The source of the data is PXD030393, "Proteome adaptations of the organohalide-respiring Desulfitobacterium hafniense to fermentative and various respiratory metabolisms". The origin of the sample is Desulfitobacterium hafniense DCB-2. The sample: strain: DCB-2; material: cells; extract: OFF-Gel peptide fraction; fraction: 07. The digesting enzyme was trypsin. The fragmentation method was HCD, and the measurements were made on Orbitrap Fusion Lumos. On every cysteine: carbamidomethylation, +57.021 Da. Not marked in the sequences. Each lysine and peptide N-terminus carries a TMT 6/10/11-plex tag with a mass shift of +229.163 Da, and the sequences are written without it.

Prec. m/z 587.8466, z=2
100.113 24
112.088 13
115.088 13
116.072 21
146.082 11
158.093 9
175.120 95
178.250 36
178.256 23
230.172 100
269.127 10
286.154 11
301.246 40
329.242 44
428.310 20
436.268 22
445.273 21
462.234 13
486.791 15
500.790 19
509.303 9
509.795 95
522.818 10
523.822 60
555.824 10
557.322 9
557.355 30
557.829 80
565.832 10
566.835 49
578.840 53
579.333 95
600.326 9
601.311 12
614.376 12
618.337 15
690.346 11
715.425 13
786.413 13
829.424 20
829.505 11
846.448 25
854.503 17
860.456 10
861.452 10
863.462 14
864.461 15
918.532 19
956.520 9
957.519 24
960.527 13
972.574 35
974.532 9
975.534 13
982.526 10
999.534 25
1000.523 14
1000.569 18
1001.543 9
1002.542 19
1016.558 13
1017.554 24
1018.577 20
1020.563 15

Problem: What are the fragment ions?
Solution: 230.17 (tag ion) | 175.12 (y1+) | 579.33 (precursor-NH3++) | 578.84 (precursor-H2O++) | 329.24 (b1+) | 301.25 (a1+) | 972.57 (a7+) | 557.36 (b3+) | 846.45 (y7+) | 436.27 (b6++) | 829.42 (y7-NH3+) | 428.31 (b2+) | 500.79 (b7++) | 1000.57 (b7+) | 854.50 (b6-NH3+) | 618.34 (y5+) | 715.43 (b5+) | 112.09 (imm R-NH3) | 614.38 (b4+) | 601.31 (y5-NH3+) | 286.15 (y2-H2O+) | 158.09 (y1-NH3+) | 600.33 (y5-H2O+)

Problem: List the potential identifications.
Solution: VVEGTRER (0.99)

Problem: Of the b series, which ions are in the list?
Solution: b1, b2, b3, b4, b5, b6 and b7.

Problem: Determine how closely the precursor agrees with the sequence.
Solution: From the calculated m/z, 587.8407, an error of +10.0 ppm follows.